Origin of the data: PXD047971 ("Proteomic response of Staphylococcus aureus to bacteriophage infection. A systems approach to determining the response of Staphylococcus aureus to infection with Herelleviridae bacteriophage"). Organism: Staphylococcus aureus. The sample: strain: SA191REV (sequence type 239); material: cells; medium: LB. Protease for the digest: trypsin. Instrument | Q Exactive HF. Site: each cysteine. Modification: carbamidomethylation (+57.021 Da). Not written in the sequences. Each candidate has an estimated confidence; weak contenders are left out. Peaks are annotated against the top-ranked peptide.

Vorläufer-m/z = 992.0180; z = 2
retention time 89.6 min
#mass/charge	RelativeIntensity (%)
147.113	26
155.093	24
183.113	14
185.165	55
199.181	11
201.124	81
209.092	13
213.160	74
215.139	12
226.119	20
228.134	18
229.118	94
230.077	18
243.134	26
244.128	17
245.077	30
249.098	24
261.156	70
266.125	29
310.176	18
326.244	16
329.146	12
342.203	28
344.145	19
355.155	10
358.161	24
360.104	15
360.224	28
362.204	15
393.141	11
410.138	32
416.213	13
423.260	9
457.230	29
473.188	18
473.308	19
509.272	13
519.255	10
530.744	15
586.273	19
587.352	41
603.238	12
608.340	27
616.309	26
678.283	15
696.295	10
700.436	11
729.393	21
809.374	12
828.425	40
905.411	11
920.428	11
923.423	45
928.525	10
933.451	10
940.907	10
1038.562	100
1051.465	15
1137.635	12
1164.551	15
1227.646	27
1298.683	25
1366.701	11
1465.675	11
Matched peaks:
m/z 147.113: y(1)
m/z 261.156: y(2)
m/z 360.224: y(3)
m/z 473.308: y(4)
m/z 587.352: y(5)
m/z 700.436: y(6)
m/z 928.525: y(8)
m/z 1227.646: y(11)
m/z 1298.683: y(12)
m/z 229.118: b(2)
m/z 342.203: b(3)
m/z 457.230: b(4)
m/z 586.273: b(5)
m/z 244.128: y(2)-NH3
m/z 201.124: a(2)
m/z 228.134: int VAG
m/z 344.145: int DEV
m/z 358.161: int LDE
Possible peptides:
#1 DLLDEVAGNQNNINLVNK | 90%
Modified residues: none
Elemental formula: C83H139N25O31
Matched intensity: 38%
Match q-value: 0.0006
Protein's organism: Staphylococcus aureus
Observed mass: 1982.021 Da
Residues the ladder does not order: D1-L2, G8-Q10